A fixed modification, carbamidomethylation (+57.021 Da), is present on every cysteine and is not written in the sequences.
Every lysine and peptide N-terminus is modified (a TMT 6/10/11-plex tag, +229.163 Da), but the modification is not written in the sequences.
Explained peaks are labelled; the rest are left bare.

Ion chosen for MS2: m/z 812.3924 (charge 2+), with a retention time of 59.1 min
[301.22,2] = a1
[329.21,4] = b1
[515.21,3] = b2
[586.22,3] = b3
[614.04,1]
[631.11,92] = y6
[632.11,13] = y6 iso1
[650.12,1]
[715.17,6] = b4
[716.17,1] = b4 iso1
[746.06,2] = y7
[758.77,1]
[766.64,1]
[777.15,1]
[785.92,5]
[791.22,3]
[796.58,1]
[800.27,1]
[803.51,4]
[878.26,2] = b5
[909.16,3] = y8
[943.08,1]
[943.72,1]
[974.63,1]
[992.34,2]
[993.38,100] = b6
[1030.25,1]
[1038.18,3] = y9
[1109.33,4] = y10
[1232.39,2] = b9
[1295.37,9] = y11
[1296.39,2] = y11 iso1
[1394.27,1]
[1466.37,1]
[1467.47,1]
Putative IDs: {"VWAEYDPAACGR": 0.99}
Mods: only the fixed ones; Calculated monoisotopic mass: 1622.7714 Da; Precursor error: -0.7 ppm; Backbone bonds with an ion: 7 of 11; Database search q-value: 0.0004; Observed mass: 1622.770 Da

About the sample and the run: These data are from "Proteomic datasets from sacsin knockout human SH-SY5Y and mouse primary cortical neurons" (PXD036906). Organism of origin: Mus musculus. The peptides result from digestion with trypsin. Fragmentation used: CID. Fragment masses are of low resolution, good to about 0.5 m/z.